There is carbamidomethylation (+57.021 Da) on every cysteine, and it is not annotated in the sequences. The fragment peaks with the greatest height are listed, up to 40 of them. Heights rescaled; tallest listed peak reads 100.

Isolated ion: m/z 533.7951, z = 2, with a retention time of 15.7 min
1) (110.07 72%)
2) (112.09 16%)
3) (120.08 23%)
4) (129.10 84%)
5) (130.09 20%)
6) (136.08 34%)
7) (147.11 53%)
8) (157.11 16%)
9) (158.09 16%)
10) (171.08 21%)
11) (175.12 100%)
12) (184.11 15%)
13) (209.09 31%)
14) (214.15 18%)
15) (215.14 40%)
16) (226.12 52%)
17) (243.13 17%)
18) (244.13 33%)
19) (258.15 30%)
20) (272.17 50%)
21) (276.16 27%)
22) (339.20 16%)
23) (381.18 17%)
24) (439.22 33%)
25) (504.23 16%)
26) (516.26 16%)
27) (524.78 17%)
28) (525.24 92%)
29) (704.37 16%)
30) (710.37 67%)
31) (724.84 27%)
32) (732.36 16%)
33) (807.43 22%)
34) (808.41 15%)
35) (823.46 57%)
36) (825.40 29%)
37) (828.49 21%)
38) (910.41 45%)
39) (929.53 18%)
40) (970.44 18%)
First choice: DKLGTIYEK
Posterior probability: 0.99
Modifications: none
Chemical formula: C48H79N11O16
Explained intensity: 38%
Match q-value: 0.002
Protein match: Heat shock 70 kDa protein 4L (HSPA4L, A0A3Q1M7L5)
Residues: 817-825
Neutral mass: 1065.576 Da
Order not shown by the fragments: D1-K2, G4-T5
Fragment annotation: [(129.10, "y1-H2O"), (710.37, "y6"), (823.46, "y7"), (147.11, "y1"), (226.12, "b2-H2O"), (136.08, "imm Y"), (439.22, "y3"), (244.13, "b2"), (258.15, "b5++"), (276.16, "y2"), (130.09, "y1-NH3"), (339.20, "b3-H2O")]

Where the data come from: Origin (species): Bos taurus. The sample: strain: Holstein; material: rumen epithelium. Digestion was done with trypsin. Instrument: Q Exactive HF (fragmentation by HCD).